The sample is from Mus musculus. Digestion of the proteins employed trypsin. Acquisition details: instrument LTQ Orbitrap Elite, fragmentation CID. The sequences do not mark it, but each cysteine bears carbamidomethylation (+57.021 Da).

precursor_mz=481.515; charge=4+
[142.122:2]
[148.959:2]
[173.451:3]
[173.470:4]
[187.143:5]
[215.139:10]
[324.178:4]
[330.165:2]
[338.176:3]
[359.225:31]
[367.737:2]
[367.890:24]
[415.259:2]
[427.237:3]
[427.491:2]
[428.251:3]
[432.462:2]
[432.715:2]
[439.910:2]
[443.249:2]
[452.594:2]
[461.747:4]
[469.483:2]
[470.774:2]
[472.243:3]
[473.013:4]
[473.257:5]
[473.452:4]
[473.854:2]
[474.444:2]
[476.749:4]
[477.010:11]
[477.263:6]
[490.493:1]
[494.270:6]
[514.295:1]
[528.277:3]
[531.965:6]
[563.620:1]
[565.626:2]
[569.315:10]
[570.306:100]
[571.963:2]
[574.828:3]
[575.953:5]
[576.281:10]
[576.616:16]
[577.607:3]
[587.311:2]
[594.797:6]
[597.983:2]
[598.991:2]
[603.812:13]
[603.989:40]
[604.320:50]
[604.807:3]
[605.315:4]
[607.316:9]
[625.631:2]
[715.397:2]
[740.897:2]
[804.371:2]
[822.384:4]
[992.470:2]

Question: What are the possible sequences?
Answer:
1) ITDLYTDLRDGRMLIK 0.95

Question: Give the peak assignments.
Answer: 570.306 -> y14+++, 604.320 -> y15+++ iso1, 603.989 -> y15+++, 359.225 -> y6++, 367.890 -> y9+++, 477.010 -> prec-H2O++++, 215.139 -> b2, 494.270 -> y12+++, 531.965 -> y13+++, 477.263 -> prec-NH3++++, 594.797 -> b10-H2O++, 187.143 -> y3++, 822.384 -> b7, 443.249 -> b4, 439.910 -> y11+++, 740.897 -> y12++, 330.165 -> b3, 804.371 -> b7-H2O

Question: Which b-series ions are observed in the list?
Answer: b2, b3, b4 and b7.

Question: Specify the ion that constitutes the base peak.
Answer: The m/z 570.306 peak is y14+++, meaning the last 14 residues (DLYTDLRDGRMLIK), charge 3+.

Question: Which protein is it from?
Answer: Spectrin beta chain, non-erythrocytic 1 (Sptbn1, Q62261), residues 75 to 90.